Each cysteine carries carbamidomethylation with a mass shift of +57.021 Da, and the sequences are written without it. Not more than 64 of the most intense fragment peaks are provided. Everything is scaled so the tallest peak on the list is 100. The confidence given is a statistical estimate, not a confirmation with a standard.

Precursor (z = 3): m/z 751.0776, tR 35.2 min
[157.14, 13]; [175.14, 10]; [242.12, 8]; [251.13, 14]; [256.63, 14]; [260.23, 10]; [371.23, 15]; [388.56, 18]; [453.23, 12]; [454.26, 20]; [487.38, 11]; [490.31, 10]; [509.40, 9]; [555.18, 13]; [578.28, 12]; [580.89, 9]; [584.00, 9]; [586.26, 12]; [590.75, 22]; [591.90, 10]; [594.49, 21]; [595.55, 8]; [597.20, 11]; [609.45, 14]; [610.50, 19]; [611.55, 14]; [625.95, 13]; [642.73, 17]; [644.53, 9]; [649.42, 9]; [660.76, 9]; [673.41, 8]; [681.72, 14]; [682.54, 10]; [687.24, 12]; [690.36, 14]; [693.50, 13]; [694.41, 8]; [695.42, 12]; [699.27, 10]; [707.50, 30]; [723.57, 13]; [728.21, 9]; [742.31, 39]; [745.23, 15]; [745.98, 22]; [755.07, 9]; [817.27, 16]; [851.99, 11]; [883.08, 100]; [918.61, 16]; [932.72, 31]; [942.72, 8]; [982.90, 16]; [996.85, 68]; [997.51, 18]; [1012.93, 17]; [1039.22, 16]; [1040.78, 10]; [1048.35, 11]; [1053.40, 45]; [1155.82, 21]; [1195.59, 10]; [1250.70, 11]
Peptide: RAPAVVIQGSNEREAGEVQIK
How sure: near certain
Formula: C95H163N31O32; Intensity explained: 36%; Bonds covered: 10 of 20; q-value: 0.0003; Source protein: Histidine--tRNA ligase (hisS, A0AAX3WJ73); Protein positions: 437-457; Taxon: Methylorubrum extorquens; Measured neutral mass: 2250.211 Da
Peak annotations: b_17²⁺ 883.08, b_19²⁺ 996.85, b_20²⁺ 1053.40, b_18²⁺ 932.72, b_7 707.50, b_6 594.49, y_19²⁺ 1012.93, y_3-NH3 371.23, y_4 487.38, y_20²⁺ 1048.35, y_2 260.23, b_10²⁺ 490.31, y_6 673.41, b_6+i 595.55

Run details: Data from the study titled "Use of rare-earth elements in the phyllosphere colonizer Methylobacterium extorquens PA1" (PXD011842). The sample was prepared from Methylorubrum extorquens PA1. Sample conditions: strain: PA1; material: bacterial cells. Protease used: trypsin. Mass spectrometer Orbitrap Fusion, fragmentation HCD. Low-resolution MS/MS; allow 0.5 m/z on fragment masses.